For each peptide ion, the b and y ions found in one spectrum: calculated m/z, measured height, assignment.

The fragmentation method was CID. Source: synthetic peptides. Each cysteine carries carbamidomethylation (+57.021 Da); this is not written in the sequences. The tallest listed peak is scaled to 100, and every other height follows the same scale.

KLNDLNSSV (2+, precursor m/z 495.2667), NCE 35
205.118	28	y2
236.132	1	b4^2
242.186	4	b2
292.150	28	y3
349.695	4	b6^2
356.229	11	b3
393.211	6	b7^2
406.193	37	y4
436.727	36	b8^2
471.256	16	b4
519.277	9	y5
584.340	55	b5
634.304	11	y6
698.383	59	b6
748.347	8	y7
785.415	53	b7
861.431	1	y8
872.447	100	b8

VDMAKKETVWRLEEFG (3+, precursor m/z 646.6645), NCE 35
215.103	2	b2
223.108	5	y2
273.141	1	b5^2
337.189	1	b6^2
346.143	1	b3
352.150	1	y3
375.693	1	y6^2
417.180	2	b4
452.234	2	b8^2
481.193	2	y4
501.768	6	b9^2
518.267	2	y8^2
545.275	5	b5
594.277	3	y5
594.808	10	b10^2
633.312	3	y10^2
672.858	4	b11^2
673.370	4	b6
697.359	2	y11^2
729.400	5	b12^2
750.378	4	y6
761.407	5	y12^2
793.922	24	b13^2
796.925	10	y13^2
802.413	2	b7
858.443	100	b14^2
862.445	23	y14^2
903.460	2	b8
919.959	6	y15^2
931.977	12	b15^2
936.457	12	y7
1002.529	1	b9
1035.526	4	y8
1136.573	1	y9
1265.616	1	y10

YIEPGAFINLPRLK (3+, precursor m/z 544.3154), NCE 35
208.653	1	y3^2
257.179	1	y4^2
260.197	1	y2
277.155	21	b2
370.742	1	y6^2
406.197	11	b3
416.298	1	y3
427.285	1	y7^2
500.819	2	y8^2
503.250	1	b4
513.351	2	y4
536.337	1	y9^2
560.271	1	b5
564.848	3	y10^2
613.374	55	y11^2
626.435	1	y5
631.309	1	b6
677.896	100	y12^2
686.375	1	b12^2
734.438	6	y13^2
740.478	1	y6
742.917	1	b13^2
778.377	1	b7
853.562	1	y7
891.461	1	b8
1000.630	1	y8
1005.504	1	b9
1118.588	1	b10
1128.689	1	y10
1225.742	1	y11

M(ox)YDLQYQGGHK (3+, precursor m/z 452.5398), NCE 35
147.113	7	y1
171.100	2	y3^2
263.640	2	y5^2
284.172	5	y2
311.106	17	b2
341.193	3	y3
345.172	48	y6^2
398.215	37	y4
409.201	25	y7^2
426.133	25	b3
465.743	41	y8^2
523.257	100	y9^2
526.273	21	y5
539.217	36	b4
604.788	60	y10^2
605.253	60	b10^2
667.276	24	b5
689.337	21	y6
817.395	2	y7
830.339	3	b6
1072.440	1	b9

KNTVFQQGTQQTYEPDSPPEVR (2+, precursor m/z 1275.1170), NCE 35
443.261	2	b4
500.283	3	y4
590.330	2	b5
597.336	24	y5
645.304	1	y11^2
684.367	100	y6
718.388	3	b6
762.876	1	b13^2
773.363	1	y13^2
799.394	2	y7
846.447	4	b7
852.397	1	y15^2
896.447	99	y8
903.468	1	b8
916.427	1	y16^2
1004.516	5	b9
1025.479	24	b18^2
1025.490	24	y9
1103.524	1	y19^2
1132.575	7	b10
1154.048	1	y20^2
1188.553	19	y10
1211.069	6	y21^2
1260.633	7	b11
1289.601	17	y11
1361.681	6	b12
1417.659	12	y12
1524.744	15	b13
1545.718	7	y13
1646.766	5	y14
1653.787	63	b14
1703.787	27	y15
1750.839	1	b15
1831.846	10	y16
1865.866	58	b16
1952.898	13	b17
1959.904	5	y17

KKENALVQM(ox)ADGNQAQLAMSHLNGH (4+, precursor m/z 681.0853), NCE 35
191.111	1	b5^3
193.100	1	y5^3
213.098	3	y2
222.110	1	y6^3
257.197	2	b2
261.829	1	b7^3
286.164	1	b5^2
289.146	3	y5^2
289.469	3	y8^3
304.515	1	b8^3
327.141	4	y3
327.164	4	y9^3
332.662	1	y6^2
377.206	1	b10^3
386.240	3	b3
392.240	7	b7^2
393.529	3	y11^3
398.182	8	y7^2
436.216	1	y12^3
440.225	10	y4
456.269	6	b8^2
472.570	4	b13^3
474.230	2	y13^3
493.237	4	y14^3
500.283	6	b4
515.256	6	b14^3
529.787	12	b9^2
538.935	8	b15^3
554.272	7	y10^2
555.258	7	y16^3
565.305	18	b10^2
571.320	21	b5
577.284	12	y5
581.621	7	b16^3
589.790	16	y11^2
604.270	20	y17^3
619.316	13	b17^3
622.819	36	b11^2
642.995	11	b18^3
646.956	75	y18^3
651.330	8	b12^2
653.820	14	y12^2
664.316	24	y6
684.404	7	b6
708.351	9	b13^2
710.841	6	y13^2
715.686	31	b20^3
717.674	10	y20^3
739.352	47	y14^2
741.353	5	y21^3
761.372	9	b21^3
772.380	18	b14^2
779.367	5	y22^3
783.472	41	b7
795.357	21	y7
796.865	52	y15^2
799.067	11	b22^3
807.899	16	b15^2
822.381	8	y23^3
832.384	77	y16^2
856.088	14	b24^3
865.080	100	y24^3
866.394	27	y8
871.928	27	b16^2
905.902	75	y17^2
911.531	26	b8
928.470	11	b17^2
963.989	13	b18^2
969.931	8	y18^2
979.478	14	y9
1019.465	7	y19^2
1029.509	2	b19^2
1058.566	2	b9
1076.007	2	y20^2
1107.536	5	y10
1111.526	1	y21^2
1129.603	1	b10
1141.554	2	b21^2
1168.547	1	y22^2
1178.573	3	y11
1198.096	1	b22^2
1244.630	1	b11
1283.629	1	b24^2
1301.652	1	b12
1306.632	1	y12
1415.695	1	b13
1592.723	1	y15

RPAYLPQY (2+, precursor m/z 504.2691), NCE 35
182.081	14	y1
254.161	1	b2
301.176	1	b5^2
310.140	2	y2
325.198	1	b3
349.703	5	b6^2
407.193	54	y3
413.732	51	b7^2
488.262	20	b4
520.277	15	y4
601.346	100	b5
683.340	1	y5
698.398	3	b6
754.377	1	y6
826.457	56	b7
851.430	1	y7

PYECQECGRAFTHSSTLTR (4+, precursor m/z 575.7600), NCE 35
175.119	2	y1
195.129	1	y3^2
261.123	12	b2
276.167	2	y2
289.169	1	y5^2
350.517	1	y9^3
374.196	1	y10^3
389.251	3	y3
390.166	7	b3
401.214	9	y7^2
426.230	2	y11^3
445.237	2	y12^3
451.738	2	y8^2
490.298	22	y4
498.581	10	y13^3
525.272	2	y9^2
541.595	8	y14^3
546.226	27	b13^3
550.197	9	b4
560.791	33	y10^2
575.237	1	b14^3
577.330	1	y5
584.281	3	y15^3
590.729	2	b9^2
604.247	4	b15^3
626.248	9	b10^2
637.625	36	y16^3
637.930	36	b16^3
638.841	6	y11^2
664.362	34	y6
667.352	6	y12^2
675.625	36	b17^3
678.255	3	b5
680.639	100	y17^3
699.782	11	b11^2
747.368	9	y13^2
801.421	3	y7
807.298	5	b6
811.889	4	y14^2
818.835	8	b13^2
862.351	1	b14^2
875.918	3	y15^2
902.469	1	y8
905.867	1	b15^2
955.933	3	y16^2
956.391	3	b16^2
967.328	1	b7
1012.933	1	b17^2
1020.455	1	y17^2
1024.350	1	b8
1049.537	1	y9
1101.986	1	y18^2
1120.575	1	y10
1180.451	1	b9
1251.488	1	b10
1398.557	1	b11
1499.604	1	b12

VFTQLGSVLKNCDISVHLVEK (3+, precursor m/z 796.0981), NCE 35
247.144	3	b2
276.155	3	y2
348.192	3	b3
375.224	4	y3
406.237	1	y7^2
462.779	7	y8^2
476.250	3	b4
488.308	6	y4
520.293	1	y9^2
537.321	1	b10^2
589.334	10	b5
594.343	3	b11^2
625.367	14	y5
646.356	3	b6
657.330	10	y11^2
674.358	8	b12^2
721.377	23	y12^2
724.435	10	y6
731.872	8	b13^2
733.388	7	b7
788.414	5	b14^2
811.467	24	y7
827.453	7	y14^2
832.456	10	b8
870.969	16	y15^2
881.464	1	b16^2
899.480	100	y16^2
924.551	14	y8
945.540	4	b9
949.993	7	b17^2
956.022	41	y17^2
1006.535	13	b18^2
1039.578	7	y9
1056.070	10	b19^2
1073.635	3	b10
1144.109	1	y20^2
1187.678	1	b11
1199.609	3	y10
1313.652	5	y11
1347.709	1	b12
1462.736	4	b13
1575.820	1	b14
1761.920	1	b16